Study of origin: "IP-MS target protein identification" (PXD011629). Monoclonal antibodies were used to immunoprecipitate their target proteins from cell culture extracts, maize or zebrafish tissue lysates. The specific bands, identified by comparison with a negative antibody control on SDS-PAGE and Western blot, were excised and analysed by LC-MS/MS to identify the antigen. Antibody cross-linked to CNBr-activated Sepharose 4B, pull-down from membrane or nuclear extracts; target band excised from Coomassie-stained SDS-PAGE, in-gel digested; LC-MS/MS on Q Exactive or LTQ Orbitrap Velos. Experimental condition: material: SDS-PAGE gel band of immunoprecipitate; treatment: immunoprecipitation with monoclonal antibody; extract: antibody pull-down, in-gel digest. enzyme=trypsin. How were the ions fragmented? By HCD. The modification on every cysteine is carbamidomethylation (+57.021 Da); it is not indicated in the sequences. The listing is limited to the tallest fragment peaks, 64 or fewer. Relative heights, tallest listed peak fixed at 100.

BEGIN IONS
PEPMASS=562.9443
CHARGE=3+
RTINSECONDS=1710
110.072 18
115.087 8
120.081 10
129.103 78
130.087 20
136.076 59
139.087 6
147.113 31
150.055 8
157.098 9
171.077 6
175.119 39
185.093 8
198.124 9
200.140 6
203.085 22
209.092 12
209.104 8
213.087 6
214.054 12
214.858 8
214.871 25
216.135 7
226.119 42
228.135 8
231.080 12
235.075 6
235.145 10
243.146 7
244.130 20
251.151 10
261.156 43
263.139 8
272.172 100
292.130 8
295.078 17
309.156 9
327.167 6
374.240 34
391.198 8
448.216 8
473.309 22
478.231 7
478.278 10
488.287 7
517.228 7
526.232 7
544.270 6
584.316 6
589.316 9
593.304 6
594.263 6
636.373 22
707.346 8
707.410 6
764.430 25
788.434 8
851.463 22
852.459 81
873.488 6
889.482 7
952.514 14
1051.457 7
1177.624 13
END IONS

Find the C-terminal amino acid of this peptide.
Lysine, written K.

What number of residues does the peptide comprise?
Length: 15 residues.

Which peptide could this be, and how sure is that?
M[Oxidation]M[Oxidation]SKPQTSGAYVLNK
Confidence in the match: almost certain, 99%
Next best: nothing close

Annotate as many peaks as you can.
y1-H2O = 129.10; y1-NH3 = 130.09; imm Y = 136.08; y1 = 147.11; b2-CH4SO = 231.08; y2-H2O = 243.15; y2-NH3 = 244.13; y2 = 261.16; internal GAY = 292.13; b2 = 295.08; internal PQT-H2O = 309.16; internal PQT = 327.17; y3 = 374.24; internal GAYV = 391.20; y4 = 473.31; b10-H2O^2 = 517.23; b10^2 = 526.23; y11^2 = 589.32; y5 = 636.37; y6 = 707.41; y7 = 764.43; y8 = 851.46; y9 = 952.51; b10 = 1051.46; y11 = 1177.62

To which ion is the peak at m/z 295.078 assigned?
What appears at m/z 295.078 is b2, namely the first 2 residues (MM), charge 1+.

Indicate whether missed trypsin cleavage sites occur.
Missed cleavages: none.